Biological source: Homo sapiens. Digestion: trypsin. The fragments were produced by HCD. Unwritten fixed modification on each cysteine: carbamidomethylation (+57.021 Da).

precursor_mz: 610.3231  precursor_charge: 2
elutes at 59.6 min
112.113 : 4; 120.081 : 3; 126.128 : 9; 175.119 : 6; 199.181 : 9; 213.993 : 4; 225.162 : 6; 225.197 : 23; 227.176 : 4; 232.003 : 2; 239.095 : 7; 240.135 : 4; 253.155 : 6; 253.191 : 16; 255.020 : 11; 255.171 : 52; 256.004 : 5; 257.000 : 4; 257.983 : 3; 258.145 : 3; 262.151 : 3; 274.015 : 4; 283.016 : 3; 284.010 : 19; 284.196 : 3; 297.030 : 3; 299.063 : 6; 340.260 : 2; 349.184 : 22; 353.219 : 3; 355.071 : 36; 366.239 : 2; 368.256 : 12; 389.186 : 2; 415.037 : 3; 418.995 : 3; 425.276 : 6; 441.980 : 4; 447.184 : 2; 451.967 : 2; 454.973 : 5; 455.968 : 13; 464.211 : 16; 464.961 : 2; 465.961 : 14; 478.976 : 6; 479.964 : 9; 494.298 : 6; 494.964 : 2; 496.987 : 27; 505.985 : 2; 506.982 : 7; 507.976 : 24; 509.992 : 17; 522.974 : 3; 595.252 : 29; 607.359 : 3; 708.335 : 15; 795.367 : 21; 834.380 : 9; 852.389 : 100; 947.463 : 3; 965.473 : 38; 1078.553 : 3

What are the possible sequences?
1) [Acetyl]-VLLGSLMDSSR 99%

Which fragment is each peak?
* 175.119 = y1
* 262.151 = y2
* 349.184 = y3
* 464.211 = y4
* 595.252 = y5
* 708.335 = y6
* 795.367 = y7
* 852.389 = y8
* 965.473 = y9
* 1078.553 = y10
* 255.171 = b2
* 368.256 = b3
* 425.276 = b4
* 447.184 = y4-NH3
* 389.186 = y7-H2O²⁺
* 834.380 = y8-H2O
* 947.463 = y9-H2O
* 494.298 = b5-H2O
* 227.176 = a2
* 340.260 = a3
* 240.135 = LGS-H2O internal
* 258.145 = LGS internal
* 284.196 = LLG internal

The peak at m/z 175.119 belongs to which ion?
The ion y1 gives the peak at m/z 175.119; it corresponds to the last residue (R), charge 1+.